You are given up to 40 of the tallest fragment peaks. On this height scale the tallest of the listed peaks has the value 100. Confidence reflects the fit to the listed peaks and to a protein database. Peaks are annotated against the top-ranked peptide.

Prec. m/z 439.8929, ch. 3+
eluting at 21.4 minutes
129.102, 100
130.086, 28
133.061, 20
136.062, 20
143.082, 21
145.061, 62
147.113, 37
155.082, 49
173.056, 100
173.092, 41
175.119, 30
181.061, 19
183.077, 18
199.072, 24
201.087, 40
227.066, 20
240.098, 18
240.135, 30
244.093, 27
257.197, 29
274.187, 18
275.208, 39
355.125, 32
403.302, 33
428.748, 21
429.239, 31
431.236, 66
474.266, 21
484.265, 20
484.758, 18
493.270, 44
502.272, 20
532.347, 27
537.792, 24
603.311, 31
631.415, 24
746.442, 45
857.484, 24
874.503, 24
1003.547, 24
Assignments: y1 = 147.113, y2 = 275.208, y3 = 403.302, y4 = 532.347, y5 = 631.415, y6 = 746.442, y7 = 874.503, y8 = 1003.547, y8 2+ = 502.272, y9 2+ = 537.792, b1 = 173.056, b2 = 244.093, y1-H2O = 129.102, y1-NH3 = 130.086, y2-H2O = 257.197, y7-H2O 2+ = 428.748, y7-NH3 2+ = 429.239, y8-H2O 2+ = 493.270, a1 = 145.061, int. AA = 143.082, int. AE-CO = 173.092, int. AE-H2O = 183.077, int. AE = 201.087
Best match: [+43.0058]-EAAEQDVEKKK
Confidence: near certain
Modified residues: carbamylation on the N-terminus
Formula: C54H92N16O22
Share of listed intensity explained: 65%
Protein match: Large ribosomal subunit protein eL13 (RPL13, P26373)
Protein positions: 201-211
Protein's organism: Homo sapiens

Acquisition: The sample under study is from Homo sapiens. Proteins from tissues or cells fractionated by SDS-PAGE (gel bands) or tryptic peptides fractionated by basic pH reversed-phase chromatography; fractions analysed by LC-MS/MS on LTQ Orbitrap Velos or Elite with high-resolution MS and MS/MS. Digestion protease: trypsin. Tandem mass spectra were obtained by HCD.